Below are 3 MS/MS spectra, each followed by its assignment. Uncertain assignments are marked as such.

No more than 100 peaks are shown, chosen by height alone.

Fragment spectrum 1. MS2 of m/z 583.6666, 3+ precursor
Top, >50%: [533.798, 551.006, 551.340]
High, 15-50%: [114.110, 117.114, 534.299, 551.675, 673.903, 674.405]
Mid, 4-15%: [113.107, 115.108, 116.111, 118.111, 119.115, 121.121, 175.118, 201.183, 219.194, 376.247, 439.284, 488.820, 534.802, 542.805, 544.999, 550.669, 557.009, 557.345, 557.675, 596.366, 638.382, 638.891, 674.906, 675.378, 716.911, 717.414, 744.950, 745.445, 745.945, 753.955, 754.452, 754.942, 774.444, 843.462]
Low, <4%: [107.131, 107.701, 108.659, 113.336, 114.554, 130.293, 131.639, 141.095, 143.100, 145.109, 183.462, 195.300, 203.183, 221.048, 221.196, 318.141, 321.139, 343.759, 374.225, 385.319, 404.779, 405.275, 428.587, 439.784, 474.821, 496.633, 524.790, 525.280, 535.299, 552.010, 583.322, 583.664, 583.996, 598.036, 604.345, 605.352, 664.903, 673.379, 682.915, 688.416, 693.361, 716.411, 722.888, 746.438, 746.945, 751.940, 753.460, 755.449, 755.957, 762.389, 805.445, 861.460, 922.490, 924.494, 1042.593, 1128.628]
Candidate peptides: {"(+304.21)-AK(+304.21)S(+79.97)VASGIATR": "95%"}
Mods: an iTRAQ 8-plex tag on the N-terminus, an iTRAQ 8-plex tag on K2 and phosphorylation on S3; Calculated mass: 1747.9807 Da; Precursor mass error: -1.6 ppm
Fragment matches: 113.107 [reporter], 114.110 [reporter], 115.108 [reporter], 116.111 [reporter], 117.114 [reporter], 118.111 [reporter], 119.115 [reporter], 121.121 [reporter], 175.118 [y1], 376.247 [b1], 404.779 [b2²⁺], 439.284 [b3-H3PO4²⁺], 439.784 [b3-H3PO4²⁺ M+1], 488.820 [b4-H3PO4²⁺], 551.006 [p-H3PO4³⁺], 551.340 [p-H3PO4³⁺ M+1], 551.675 [p-H3PO4³⁺ M+2], 552.010 [p-H3PO4³⁺ M+3], 583.664 [p³⁺], 583.996 [p³⁺ M+1], 596.366 [b7-H3PO4²⁺], 604.345 [y6], 605.352 [y6 M+1], 638.382 [y10-H3PO4²⁺], 675.378 [y7], 688.416 [b9-H3PO4²⁺], 774.444 [y8], 843.462 [y9-H3PO4], 1128.628 [b5-NH3]

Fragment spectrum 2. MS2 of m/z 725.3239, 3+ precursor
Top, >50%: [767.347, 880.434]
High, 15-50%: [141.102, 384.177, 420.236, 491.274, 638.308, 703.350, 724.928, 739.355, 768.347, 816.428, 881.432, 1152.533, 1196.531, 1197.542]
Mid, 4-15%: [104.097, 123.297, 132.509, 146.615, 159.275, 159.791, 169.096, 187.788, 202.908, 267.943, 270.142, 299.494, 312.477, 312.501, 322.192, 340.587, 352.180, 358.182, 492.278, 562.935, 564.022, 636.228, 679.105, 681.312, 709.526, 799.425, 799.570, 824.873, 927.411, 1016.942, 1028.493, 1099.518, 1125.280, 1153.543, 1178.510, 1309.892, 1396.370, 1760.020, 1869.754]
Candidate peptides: {"(+304.21)-DAM(+15.99)ELPATSSS(+79.97)SSTSFR": "20%", "(+304.21)-DAM(+15.99)ELPATSSSS(+79.97)STSFR": "15%", "(+304.21)-DAM(+15.99)ELPATSSSSS(+79.97)TSFR": "15%", "(+304.21)-DAM(+15.99)ELPATSSSSSTS(+79.97)FR": "15%"}
Localization is not certain.
Fragment matches, taking the likeliest candidate: 141.102 [internal PA-CO], 169.096 [internal PA], 270.142 [internal PAT], 420.236 [b1], 491.274 [b2], 492.278 [b2 M+1], 638.308 [b3], 703.350 [b4-CH4SO], 739.355 [a4], 767.347 [b4], 768.347 [b4 M+1], 880.434 [b5], 881.432 [b5 M+1], 927.411 [y9-H3PO4]

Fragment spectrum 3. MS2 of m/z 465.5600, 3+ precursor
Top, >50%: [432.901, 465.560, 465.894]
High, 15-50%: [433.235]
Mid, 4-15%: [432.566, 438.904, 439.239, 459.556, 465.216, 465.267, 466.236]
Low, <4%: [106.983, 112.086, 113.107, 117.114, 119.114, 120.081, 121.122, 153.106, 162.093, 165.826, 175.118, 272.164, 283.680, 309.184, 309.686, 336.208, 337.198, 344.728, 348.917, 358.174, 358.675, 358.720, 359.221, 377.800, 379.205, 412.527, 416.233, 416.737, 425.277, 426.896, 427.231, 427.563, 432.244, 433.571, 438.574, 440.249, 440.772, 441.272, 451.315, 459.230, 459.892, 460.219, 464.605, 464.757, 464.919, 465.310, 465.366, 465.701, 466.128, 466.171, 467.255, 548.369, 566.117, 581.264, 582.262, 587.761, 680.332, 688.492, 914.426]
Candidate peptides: {"(+304.21)-SRS(+79.97)VDSFGR": "30%", "(+304.21)-S(+79.97)RSVDSFGR": "25%"}
Localization is not certain.
Fragment matches, taking the likeliest candidate: 112.086 [Imm-R-NH3], 113.107 [reporter], 117.114 [reporter], 119.114 [reporter], 121.122 [reporter], 175.118 [y1], 309.184 [b3-H3PO4²⁺], 309.686 [b3-H3PO4²⁺ M+1], 358.174 [b3²⁺], 358.675 [b3²⁺ M+1], 358.720 [b4-H3PO4²⁺], 359.221 [b4-H3PO4²⁺ M+1], 379.205 [y3], 416.233 [b5-H3PO4²⁺], 416.737 [b5-H3PO4²⁺ M+1], 432.901 [p-H3PO4³⁺], 433.235 [p-H3PO4³⁺ M+1], 433.571 [p-H3PO4³⁺ M+2], 459.556 [p-H2O³⁺], 459.892 [p-H2O³⁺ M+1], 465.560 [p³⁺], 465.894 [p³⁺ M+1], 581.264 [y5], 582.262 [y5 M+1], 680.332 [y6]

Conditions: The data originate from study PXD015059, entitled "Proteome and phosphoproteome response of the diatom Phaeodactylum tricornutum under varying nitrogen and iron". Sample source (organism): Phaeodactylum tricornutum. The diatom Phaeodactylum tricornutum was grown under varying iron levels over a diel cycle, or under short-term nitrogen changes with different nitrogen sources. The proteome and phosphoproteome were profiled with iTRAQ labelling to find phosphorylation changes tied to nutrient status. The proteins underwent trypsin digestion. Run on LTQ Orbitrap Velos.